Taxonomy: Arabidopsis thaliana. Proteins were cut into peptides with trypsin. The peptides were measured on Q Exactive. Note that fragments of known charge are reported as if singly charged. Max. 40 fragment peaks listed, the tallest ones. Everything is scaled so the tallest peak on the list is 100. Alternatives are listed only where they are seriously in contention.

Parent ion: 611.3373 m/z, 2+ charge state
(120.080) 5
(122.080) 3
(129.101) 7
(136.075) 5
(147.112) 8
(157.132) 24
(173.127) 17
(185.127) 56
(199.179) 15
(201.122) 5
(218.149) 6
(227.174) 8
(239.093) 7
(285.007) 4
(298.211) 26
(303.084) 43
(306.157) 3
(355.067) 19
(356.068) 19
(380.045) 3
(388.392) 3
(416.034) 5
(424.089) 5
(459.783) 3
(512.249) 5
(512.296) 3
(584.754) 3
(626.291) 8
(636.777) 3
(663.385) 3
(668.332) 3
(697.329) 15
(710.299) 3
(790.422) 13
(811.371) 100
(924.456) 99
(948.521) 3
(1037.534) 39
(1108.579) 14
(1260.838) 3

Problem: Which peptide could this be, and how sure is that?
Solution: IAILNANYMAK, probability 99%

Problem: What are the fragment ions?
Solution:
y(1)	147.112
y(2)	218.149
y(4)	512.249
y(5)	626.291
y(6)	697.329
y(7)	811.371
y(8)	924.456
y(9)	1037.534
y(10)	1108.579
b(2)	185.127
b(3)	298.211
y(1)-H2O	129.101
y(2)-NH3	201.122
a(2)	157.132
IL-CO internal	199.179
IL internal	227.174
Imm-Y	136.075

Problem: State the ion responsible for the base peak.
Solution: m/z 811.371 is identified as y(7), representing the last 7 residues (NANYMAK), charge 1+.